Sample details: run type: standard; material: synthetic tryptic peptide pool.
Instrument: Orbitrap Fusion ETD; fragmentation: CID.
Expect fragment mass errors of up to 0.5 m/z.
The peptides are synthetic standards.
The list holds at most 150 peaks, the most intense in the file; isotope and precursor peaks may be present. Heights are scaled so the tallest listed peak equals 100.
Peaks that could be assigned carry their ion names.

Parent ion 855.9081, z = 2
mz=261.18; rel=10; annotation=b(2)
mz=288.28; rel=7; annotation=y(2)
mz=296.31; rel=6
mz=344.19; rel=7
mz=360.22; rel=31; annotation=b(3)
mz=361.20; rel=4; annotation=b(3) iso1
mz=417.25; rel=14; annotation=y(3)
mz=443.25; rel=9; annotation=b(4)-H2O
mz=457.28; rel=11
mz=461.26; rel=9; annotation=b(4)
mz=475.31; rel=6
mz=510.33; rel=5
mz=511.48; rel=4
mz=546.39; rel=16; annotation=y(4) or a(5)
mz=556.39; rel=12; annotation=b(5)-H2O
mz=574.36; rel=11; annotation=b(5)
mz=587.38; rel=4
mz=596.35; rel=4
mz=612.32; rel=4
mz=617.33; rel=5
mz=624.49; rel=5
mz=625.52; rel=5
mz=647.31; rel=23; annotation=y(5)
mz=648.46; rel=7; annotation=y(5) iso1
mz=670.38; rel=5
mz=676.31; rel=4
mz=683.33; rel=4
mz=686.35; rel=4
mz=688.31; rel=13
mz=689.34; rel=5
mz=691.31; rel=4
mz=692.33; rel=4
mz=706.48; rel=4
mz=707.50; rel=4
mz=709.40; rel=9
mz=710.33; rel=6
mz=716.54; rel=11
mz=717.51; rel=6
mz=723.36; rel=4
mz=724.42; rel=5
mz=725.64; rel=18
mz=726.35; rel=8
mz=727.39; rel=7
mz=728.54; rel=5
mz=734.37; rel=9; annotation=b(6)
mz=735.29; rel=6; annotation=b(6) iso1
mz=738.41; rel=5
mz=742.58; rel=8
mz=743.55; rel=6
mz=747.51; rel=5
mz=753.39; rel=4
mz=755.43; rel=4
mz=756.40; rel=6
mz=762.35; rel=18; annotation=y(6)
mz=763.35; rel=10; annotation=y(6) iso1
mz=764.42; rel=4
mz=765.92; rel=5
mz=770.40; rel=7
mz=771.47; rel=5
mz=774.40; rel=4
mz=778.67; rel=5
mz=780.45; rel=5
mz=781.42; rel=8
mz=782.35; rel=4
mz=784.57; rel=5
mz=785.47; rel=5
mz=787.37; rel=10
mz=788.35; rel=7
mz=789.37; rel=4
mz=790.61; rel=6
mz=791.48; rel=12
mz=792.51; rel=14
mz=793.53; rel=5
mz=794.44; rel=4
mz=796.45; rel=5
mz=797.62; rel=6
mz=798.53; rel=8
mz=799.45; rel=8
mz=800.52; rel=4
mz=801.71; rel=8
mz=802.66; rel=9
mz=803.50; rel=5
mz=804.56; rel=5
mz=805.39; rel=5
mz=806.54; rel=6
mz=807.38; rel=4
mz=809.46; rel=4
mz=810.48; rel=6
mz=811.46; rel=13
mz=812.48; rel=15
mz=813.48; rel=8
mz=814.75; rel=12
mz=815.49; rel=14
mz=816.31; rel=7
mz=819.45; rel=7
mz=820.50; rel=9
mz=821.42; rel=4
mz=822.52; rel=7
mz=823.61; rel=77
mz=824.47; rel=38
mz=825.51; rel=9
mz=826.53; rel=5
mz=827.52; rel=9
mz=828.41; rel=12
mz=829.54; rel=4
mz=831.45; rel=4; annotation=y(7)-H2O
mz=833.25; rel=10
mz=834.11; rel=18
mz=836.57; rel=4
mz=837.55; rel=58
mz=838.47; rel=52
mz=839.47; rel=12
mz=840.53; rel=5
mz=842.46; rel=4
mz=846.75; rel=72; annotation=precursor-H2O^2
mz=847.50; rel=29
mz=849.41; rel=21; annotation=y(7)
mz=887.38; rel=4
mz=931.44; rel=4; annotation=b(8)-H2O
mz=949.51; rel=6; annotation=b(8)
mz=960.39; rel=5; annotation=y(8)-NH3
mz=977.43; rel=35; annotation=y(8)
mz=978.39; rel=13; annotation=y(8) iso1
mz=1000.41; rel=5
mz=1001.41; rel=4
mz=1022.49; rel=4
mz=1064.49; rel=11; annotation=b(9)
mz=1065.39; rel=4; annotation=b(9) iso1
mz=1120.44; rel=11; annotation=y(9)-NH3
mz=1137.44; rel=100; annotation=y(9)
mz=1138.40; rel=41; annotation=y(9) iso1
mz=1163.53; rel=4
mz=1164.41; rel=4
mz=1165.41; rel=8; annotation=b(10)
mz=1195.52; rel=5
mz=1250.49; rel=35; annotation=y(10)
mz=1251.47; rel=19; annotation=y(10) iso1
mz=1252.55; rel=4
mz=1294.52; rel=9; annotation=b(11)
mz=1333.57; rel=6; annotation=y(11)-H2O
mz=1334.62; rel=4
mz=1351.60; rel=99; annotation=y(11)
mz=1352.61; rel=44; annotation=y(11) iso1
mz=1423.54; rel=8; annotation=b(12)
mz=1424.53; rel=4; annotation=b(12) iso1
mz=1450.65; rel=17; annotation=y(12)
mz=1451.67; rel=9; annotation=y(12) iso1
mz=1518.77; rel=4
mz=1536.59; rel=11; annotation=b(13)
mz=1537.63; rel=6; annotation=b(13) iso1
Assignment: M(ox)LVTLC(cam)QSDTEEIR
Confidence: almost certain
Runners-up: none found
Mods: oxidation on M1 and carbamidomethylation on C6
Molecular formula: C69H119N19O27S2
Precursor error: +3.1 ppm
Matched intensity: 46%
Cleavages seen: 12 of 13
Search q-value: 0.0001
Observed mass: 1709.802 Da
Residues the ladder does not order: M1-L2